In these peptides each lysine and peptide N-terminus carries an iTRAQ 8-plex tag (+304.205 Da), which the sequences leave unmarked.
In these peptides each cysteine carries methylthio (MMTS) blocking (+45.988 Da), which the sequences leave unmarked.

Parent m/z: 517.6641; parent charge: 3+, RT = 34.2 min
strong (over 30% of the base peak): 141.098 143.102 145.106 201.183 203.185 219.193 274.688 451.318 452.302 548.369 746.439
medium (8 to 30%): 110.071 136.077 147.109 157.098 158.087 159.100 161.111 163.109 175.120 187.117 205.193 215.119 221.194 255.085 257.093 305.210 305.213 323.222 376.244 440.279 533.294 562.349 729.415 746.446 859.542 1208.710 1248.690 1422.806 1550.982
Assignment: RAVDLIQK - probable, 90%
Chemical formula: C55[13C]14H123N19[15N]2O18; Theoretical neutral mass: 1549.9765 Da; Mass error: -3.9 ppm; Matched intensity: 17%; Cleavages seen: 3 of 7; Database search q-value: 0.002; Organism: Homo sapiens; Stretches of unproven order: R1-D4, I6-Q7
Fragment assignments: y(1) (451.318) | whole tag (305.213) | b(4) (746.446) | b(5) (859.542) | b(4)-17 (729.415) | y(2)-17 (562.349) | prec (1550.982)

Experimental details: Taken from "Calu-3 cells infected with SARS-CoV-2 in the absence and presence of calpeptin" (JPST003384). The material is from Homo sapiens. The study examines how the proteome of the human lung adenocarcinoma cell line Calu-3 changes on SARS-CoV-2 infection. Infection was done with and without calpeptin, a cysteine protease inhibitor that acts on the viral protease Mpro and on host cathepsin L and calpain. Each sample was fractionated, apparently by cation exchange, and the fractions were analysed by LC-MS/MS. Enzyme: trypsin. Acquisition was done on TripleTOF 5600.